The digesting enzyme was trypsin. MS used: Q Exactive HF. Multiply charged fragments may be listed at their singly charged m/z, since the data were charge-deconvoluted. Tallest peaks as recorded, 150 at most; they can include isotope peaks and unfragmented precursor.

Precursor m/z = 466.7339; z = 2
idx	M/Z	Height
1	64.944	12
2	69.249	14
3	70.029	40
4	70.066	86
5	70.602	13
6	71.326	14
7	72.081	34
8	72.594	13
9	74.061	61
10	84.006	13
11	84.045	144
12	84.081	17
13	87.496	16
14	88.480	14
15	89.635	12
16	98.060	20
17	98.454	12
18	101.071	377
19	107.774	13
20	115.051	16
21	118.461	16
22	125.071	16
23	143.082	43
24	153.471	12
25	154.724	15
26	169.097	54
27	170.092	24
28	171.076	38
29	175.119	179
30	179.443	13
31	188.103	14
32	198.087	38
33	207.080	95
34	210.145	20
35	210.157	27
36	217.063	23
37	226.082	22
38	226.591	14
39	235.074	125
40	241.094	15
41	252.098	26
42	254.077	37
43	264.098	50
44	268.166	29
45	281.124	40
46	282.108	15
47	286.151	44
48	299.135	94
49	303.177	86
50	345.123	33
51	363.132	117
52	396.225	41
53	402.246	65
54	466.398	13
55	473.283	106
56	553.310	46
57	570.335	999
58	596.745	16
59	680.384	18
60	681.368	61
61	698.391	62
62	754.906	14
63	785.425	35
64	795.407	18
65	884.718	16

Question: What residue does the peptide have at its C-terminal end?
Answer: R = arginine.

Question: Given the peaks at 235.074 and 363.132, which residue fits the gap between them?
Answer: The gap is 128.058, which matches glutamine (Q), residue mass 128.059.

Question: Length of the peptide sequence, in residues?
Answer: 8 residues in total.

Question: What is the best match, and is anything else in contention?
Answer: M[Oxidation]SQPAVQR - 0.99

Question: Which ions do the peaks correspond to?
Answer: 570.335: y5, 101.071: Imm-Q, 175.119: y1, 84.045: Imm-Q-NH3, 235.074: b2, 363.132: b3, 473.283: y4, 207.080: a2, 299.135: b3-CH4SO, 303.177: y2, 70.066: Imm-P, 402.246: y3, 698.391: y6, 681.368: y6-NH3, 169.097: PA internal, 553.310: y5-NH3, 286.151: y2-NH3, 396.225: QPAV internal, 171.076: b2-CH4SO, 785.425: y7, 72.081: Imm-V, 345.123: b3-H2O, 268.166: PAV internal, 217.063: b2-H2O

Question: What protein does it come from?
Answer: SFRICE_000926 (SFRICE_000926, A0A2H1W1S7), residues 122 to 129 (not unique: other genes encoding it, 1).